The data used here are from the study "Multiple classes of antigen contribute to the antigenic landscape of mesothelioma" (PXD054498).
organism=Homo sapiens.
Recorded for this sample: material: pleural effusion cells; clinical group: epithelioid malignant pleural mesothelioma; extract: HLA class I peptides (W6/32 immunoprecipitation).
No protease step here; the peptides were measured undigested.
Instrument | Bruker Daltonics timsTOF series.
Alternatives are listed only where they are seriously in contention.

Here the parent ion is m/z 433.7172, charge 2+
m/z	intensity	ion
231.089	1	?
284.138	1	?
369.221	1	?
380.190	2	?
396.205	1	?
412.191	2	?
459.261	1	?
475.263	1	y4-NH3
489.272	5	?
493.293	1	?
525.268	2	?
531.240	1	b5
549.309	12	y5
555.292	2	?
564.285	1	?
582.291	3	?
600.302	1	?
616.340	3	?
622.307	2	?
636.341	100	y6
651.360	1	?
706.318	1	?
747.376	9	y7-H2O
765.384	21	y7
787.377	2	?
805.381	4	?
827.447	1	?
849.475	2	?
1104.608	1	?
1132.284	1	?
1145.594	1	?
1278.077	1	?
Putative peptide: TESGRIGF (confident, 99%)
Chemical formula: C37H59N11O13; Theoretical neutral mass: 865.4294 Da; Error: -11.0 ppm; Cleavages seen: 4 of 7; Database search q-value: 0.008; Organism: Homo sapiens; Precursor neutral mass: 865.420 Da; Residues the ladder does not order: G4-R5, I6-F8